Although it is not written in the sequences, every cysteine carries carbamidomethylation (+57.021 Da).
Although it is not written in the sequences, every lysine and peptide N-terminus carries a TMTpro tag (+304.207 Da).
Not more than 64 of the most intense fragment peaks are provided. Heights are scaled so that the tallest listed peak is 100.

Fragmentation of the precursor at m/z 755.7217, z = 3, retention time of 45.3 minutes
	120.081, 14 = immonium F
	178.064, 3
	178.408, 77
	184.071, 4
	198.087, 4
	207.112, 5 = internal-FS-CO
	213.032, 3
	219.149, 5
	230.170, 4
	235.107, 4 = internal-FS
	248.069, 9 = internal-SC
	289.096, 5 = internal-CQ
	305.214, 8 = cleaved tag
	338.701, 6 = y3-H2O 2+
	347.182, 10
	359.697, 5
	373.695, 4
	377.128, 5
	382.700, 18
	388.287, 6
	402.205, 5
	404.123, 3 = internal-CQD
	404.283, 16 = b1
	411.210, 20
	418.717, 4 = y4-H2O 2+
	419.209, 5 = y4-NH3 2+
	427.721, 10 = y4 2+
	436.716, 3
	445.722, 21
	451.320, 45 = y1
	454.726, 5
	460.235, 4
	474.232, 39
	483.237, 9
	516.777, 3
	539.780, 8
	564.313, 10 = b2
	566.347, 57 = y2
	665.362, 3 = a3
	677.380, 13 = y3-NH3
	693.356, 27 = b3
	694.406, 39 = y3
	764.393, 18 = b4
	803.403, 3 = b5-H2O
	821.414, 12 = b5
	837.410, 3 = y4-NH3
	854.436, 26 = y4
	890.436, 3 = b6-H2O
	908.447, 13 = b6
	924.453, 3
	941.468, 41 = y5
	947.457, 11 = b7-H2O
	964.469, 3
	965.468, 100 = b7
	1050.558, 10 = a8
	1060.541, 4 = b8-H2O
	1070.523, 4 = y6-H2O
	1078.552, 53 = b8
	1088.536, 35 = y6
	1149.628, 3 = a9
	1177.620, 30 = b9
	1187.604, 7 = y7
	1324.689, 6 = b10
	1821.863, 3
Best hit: VCEAGSGLVFSCQDK
Match confidence: near certain
Alternative assignments: none
Bond coverage: 14 of 14
Residues whose order the peaks leave open: none

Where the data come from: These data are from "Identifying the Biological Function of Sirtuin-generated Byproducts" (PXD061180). The sample was sourced from Homo sapiens. The sample: strain: HCT116; material: cell lysate; extract: soluble fraction after 48-58 °C heat gradient; multiplexed treatments: water control, O-acetyl-ADP-ribose, ADP-ribose, nicotinamide, NAD, AMP (1 mM each). Enzyme: trypsin. Fragment spectra were generated by HCD and measured on Orbitrap Fusion Lumos.